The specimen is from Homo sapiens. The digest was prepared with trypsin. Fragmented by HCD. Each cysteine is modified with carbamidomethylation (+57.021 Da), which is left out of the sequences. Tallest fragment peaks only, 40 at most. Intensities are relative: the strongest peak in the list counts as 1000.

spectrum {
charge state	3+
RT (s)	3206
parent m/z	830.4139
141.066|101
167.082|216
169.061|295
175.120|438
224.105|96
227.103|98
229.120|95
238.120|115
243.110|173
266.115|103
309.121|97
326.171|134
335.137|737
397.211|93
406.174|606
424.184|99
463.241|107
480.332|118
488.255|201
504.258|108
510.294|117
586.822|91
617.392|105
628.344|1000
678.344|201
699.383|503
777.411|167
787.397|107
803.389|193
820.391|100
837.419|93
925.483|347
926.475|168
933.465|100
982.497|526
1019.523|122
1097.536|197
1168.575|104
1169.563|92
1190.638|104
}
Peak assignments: y1 +R 175.120; y5 628.344; y6 +A 699.383; y8 +PE 925.483; y8 2+ 463.241; y9 +G 982.497; y10 +D 1097.536; y11 +A 1168.575; y24 3+ 787.397; b2-H2O 169.061; b3-H2O 266.115; b5-H2O 424.184; b9-H2O 820.391; b10-H2O 933.465; internal-PE 227.103; internal-DL 229.120; internal-PDL 326.171; internal-APDL 397.211; internal-PDLAL 510.294
Candidates: {"(+42.01)-SGPSAPDLALVEAAADGPEAPLQDR": 0.90}
PTMs: acetylation on the N-terminus
Formula: C106H169N29O40
Monoisotopic mass: 2488.2082 Da
Precursor error: +4.7 ppm
Organism: Homo sapiens
Measured neutral mass: 2488.220 Da
Residues the ladder does not order: G2-A14, P18-E19, P21-D24